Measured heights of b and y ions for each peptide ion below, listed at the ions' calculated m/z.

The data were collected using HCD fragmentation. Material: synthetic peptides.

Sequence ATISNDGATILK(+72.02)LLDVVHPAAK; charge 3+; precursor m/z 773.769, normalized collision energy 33
145.097	25	y3^2
147.113	10	y1
173.092	31	b2
218.150	12	y2
286.176	4	b3
289.187	8	y3
373.208	9	b4
386.240	100	y4
418.735	3	y8^2
475.277	4	y9^2
523.299	41	y5
602.278	3	b6
622.367	27	y6
631.877	7	y11^2
659.299	6	b7
688.419	6	y12^2
721.436	28	y7
795.485	6	y14^2
831.384	5	b9
836.462	64	y8
859.514	4	y16^2
917.028	3	y17^2
949.547	72	y9
1017.565	6	y19^2
1057.552	9	b11
1062.631	76	y10
1262.747	54	y11
1375.831	56	y12
1488.915	12	y13
1589.963	12	y14

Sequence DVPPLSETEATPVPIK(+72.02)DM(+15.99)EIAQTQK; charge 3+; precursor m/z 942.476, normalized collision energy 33
147.113	42	y1
275.171	13	y2
376.219	46	y3
504.278	25	y4
575.315	45	y5
640.314	14	y10^2
688.399	19	y6
738.367	14	b7
745.382	100	y12^2
817.441	15	y7
964.477	25	y8
1079.504	40	y9
1140.542	20	b11
1237.595	15	b12
1279.620	33	y10
1489.757	69	y12

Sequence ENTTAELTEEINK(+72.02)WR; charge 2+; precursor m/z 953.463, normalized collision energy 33
175.119	46	y1
244.093	18	b2
345.140	12	b3
361.198	24	y2
561.314	12	y3
675.357	36	y4
788.441	36	y5
917.484	23	y6
1046.526	48	y7
1147.574	100	y8
1260.658	68	y9
1389.701	58	y10
1460.738	45	y11
1561.786	13	y12

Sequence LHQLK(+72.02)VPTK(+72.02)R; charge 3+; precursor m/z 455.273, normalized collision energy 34
175.119	33	y1
251.150	28	b2
287.171	17	y4^2
346.708	4	b5^2
375.235	4	y2
379.209	31	b3
396.242	3	b6^2
476.283	16	y3
492.293	21	b4
573.336	100	y4
672.404	7	y5
692.409	17	b5

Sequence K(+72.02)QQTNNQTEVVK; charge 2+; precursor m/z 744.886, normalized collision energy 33
147.113	37	y1
246.181	40	y2
329.182	100	b2
345.250	24	y3
457.241	29	b3
457.720	4	b7^2
474.292	15	y4
508.244	4	b8^2
558.288	7	b4
575.340	26	y5
644.828	3	y11^2
672.331	5	b5
703.398	12	y6
786.374	6	b6
817.441	23	y7
914.433	9	b7
931.484	39	y8
1032.532	79	y9
1160.591	98	y10
1288.649	13	y11

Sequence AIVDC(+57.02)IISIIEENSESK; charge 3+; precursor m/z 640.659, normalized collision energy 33
147.113	8	y1
185.128	40	b2
234.145	24	y2
284.197	6	b3
363.187	7	y3
399.224	5	b4
450.219	17	y4
559.254	26	b5
564.262	34	y5
672.339	21	b6
693.305	51	y6
785.423	6	b7
822.348	100	y7
872.455	6	b8
935.432	74	y8
1048.516	14	y9
1135.548	44	y10
1248.632	17	y11

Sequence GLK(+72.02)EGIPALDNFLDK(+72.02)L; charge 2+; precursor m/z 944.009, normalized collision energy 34
132.102	1	y1
171.113	19	b2
332.218	78	y2
371.229	100	b3
447.245	23	y3
500.271	35	b4
557.293	46	b5
560.329	7	y4
670.377	35	b6
707.397	6	y5
767.430	3	b7
821.440	5	y6
838.467	14	b8
936.467	2	y7
951.551	6	b9
1049.551	3	y8
1180.621	2	b11
1217.641	62	y10
1327.689	3	b12
1440.773	1	b13
1555.800	1	b14